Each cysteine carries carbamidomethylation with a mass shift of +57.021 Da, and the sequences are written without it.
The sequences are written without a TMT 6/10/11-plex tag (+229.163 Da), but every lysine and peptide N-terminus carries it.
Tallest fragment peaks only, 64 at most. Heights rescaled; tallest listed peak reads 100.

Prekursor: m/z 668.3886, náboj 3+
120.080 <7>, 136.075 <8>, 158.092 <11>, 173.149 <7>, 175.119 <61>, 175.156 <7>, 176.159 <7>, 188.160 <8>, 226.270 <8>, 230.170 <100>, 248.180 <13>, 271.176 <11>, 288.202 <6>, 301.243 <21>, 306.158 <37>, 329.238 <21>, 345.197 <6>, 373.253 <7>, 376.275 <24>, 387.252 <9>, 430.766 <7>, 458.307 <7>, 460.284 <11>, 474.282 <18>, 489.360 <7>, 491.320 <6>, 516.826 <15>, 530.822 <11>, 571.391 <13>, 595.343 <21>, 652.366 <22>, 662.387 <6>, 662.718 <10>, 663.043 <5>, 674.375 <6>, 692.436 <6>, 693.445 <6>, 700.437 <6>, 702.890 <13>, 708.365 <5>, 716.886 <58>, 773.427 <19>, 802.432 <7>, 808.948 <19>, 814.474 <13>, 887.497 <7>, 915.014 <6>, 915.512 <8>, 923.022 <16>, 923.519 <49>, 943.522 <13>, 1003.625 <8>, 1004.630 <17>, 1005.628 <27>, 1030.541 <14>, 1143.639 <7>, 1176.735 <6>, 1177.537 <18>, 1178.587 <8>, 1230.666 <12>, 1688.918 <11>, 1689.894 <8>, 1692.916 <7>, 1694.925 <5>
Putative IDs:
1) GKESSIENEIAVLR - 0.99
Mods: only the fixed ones
Molecular formula: C81[13C]8H153N21[15N]2O28
Cleavages seen: 11 of 13
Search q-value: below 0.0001
Observed mass: 2002.144 Da
Assigned peaks: y1-NH3 (158.092), y1 (175.119), tag ion (230.170), y2-NH3 (271.176), y2 (288.202), b3++ (387.252), b4++ (430.766), y4 (458.307), b5++ (474.282), b6++ (530.822), y5 (571.391), b7++ (595.343), b8++ (652.366), prec-H2O+++ (662.387), prec-NH3+++ (662.718), y6 (700.437), b9++ (716.886), b10++ (773.427), b11++ (808.948), y7 (814.474), b13++ (915.014), b13++ M+1 (915.512), y8 (943.522), y10 (1143.639), y11 (1230.666)

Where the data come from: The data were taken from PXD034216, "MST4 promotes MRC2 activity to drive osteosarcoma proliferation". Source organism: Homo sapiens. Recorded for this sample: strain: SaOS-2; material: osteosarcoma cells; tmt mix: MST4 overexpression and empty vector control, three replicates each. Digestion: trypsin. Fragmentation was carried out by HCD, with Orbitrap Fusion as the instrument.